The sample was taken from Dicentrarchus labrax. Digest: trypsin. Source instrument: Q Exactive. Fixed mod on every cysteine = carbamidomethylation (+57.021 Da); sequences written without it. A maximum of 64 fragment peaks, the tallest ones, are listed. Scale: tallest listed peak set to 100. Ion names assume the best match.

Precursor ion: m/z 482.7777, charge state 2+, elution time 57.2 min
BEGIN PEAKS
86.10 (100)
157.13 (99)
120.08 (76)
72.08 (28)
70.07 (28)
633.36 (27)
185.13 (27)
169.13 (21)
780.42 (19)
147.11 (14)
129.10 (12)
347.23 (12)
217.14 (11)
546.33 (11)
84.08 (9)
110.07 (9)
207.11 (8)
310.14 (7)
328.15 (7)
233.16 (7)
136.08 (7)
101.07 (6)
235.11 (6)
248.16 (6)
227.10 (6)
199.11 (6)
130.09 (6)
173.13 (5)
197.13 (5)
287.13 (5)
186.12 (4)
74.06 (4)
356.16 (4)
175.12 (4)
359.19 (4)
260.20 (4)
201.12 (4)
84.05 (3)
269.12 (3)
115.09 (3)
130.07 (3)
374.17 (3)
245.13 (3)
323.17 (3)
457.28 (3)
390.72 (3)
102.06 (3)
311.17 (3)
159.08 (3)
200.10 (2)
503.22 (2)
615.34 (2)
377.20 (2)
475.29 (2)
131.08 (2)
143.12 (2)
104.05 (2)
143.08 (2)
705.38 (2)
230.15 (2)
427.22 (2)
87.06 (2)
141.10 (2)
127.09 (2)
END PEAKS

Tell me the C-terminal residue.
Lysine (K).

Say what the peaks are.
147.11	y1 +K
260.20	y2 +I
347.23	y3 +S
475.29	y4 +Q
546.33	y5 +A
633.36	y6 +S
780.42	y7 +F
390.72	y7 2+
185.13	b2 +AL
129.10	y1-H2O
130.09	y1-NH3
457.28	y4-H2O
615.34	y6-H2O
157.13	a2
131.08	int(SA-CO)
159.08	int(SA)
173.13	int(SI-CO)
200.10	int(AQ)
201.12	int(SI)
207.11	int(FS-CO)
235.11	int(FS)
269.12	int(SAQ-H2O)
287.13	int(SAQ)
374.17	int(SAQS)
84.05	imm Q-NH3
84.08	imm K-NH3
86.10	imm L/I
101.07	imm Q
120.08	imm F

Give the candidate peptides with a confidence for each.
ALFSAQSIK, high, 99%

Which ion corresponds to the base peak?
m/z 86.10 represents imm L/I, namely the immonium ion of leucine or isoleucine.

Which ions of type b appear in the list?
b2.

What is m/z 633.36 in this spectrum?
For m/z 633.36, the assignment is y6: the last 6 residues (SAQSIK), charge 1+.

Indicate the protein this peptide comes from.
Bifunctional UDP-N-acetylglucosamine 2-epimerase/N-acetylmannosamine kinase (gne, A0A8C4E0Z5), residues 720 to 728.